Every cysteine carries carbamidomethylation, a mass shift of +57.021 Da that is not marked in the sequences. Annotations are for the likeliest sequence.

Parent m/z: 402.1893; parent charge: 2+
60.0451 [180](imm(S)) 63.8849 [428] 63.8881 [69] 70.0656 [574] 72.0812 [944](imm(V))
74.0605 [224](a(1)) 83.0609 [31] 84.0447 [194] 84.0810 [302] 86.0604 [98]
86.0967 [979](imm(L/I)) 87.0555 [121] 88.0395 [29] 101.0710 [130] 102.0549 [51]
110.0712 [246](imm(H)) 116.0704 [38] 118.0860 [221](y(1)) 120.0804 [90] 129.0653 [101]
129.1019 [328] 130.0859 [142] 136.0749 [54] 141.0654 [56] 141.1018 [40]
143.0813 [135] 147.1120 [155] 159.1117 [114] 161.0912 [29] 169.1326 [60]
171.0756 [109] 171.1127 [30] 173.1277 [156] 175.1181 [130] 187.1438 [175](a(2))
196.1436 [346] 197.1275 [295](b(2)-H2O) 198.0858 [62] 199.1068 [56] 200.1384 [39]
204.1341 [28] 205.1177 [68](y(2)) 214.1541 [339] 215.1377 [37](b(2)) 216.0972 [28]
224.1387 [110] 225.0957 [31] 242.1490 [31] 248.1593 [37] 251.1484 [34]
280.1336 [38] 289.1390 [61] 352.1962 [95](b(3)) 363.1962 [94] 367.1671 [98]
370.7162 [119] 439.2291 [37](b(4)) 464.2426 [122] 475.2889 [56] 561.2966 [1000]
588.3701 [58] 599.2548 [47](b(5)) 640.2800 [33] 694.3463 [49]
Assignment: TLHSCSV
Chance of being right: 40%
Lower-ranked matches: none of these - 60%
Observed mass: 802.364 Da

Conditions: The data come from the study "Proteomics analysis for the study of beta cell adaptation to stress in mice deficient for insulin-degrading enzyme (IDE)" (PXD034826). Species sampled: Mus musculus. Sample details: strain: NOD; material: pancreatic islets. The protease used was trypsin. Acquisition was done on timsTOF. Fragment peaks have been charge-reduced to 1+ wherever their charge could be determined.